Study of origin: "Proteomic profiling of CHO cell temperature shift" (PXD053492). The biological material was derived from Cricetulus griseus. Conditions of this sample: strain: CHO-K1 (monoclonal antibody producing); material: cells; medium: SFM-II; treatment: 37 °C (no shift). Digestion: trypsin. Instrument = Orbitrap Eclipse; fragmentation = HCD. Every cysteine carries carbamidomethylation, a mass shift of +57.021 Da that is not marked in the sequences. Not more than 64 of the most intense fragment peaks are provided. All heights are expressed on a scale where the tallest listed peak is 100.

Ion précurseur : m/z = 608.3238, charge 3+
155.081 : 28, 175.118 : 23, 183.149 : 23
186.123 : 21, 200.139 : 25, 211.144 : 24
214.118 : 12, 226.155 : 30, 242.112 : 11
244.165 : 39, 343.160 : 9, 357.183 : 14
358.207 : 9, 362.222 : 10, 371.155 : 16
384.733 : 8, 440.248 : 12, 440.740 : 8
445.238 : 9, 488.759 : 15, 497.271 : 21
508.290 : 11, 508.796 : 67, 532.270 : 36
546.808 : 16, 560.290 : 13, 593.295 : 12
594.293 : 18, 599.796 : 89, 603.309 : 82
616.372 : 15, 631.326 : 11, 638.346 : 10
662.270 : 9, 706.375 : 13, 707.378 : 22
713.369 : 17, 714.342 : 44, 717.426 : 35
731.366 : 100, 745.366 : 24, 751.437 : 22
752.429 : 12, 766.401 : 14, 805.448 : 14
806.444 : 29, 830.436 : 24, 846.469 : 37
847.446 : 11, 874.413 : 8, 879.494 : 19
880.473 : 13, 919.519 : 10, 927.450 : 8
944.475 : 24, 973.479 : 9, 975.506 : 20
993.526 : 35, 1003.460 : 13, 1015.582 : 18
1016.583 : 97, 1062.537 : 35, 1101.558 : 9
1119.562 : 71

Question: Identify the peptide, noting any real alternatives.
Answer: LPKPDSLQNVQASSNPK
Chance of being right: 0.99

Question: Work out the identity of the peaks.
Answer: 731.366 is y7; 603.309 is y6; 714.342 is y7-NH3; 244.165 is y2; 532.270 is y5; 993.526 is b9; 226.155 is y2-H2O; 944.475 is y9; 211.144 is b2; 830.436 is y8; 183.149 is a2; 751.437 is b7; 497.271 is b9^2; 879.494 is b8; 546.808 is b10^2; 488.759 is b9-NH3^2; 357.183 is y7-H2O^2; 440.248 is b8^2; 214.118 is y4-H2O^2; 638.346 is b6; 445.238 is y4; 358.207 is y3; 927.450 is y9-NH3
Likely also present: AKPLVLGPEYK/2 at m/z 607.86, with 200.139 is b2; 593.295 is y5; 706.375 is y6; 805.448 is y7; 1015.582 is y9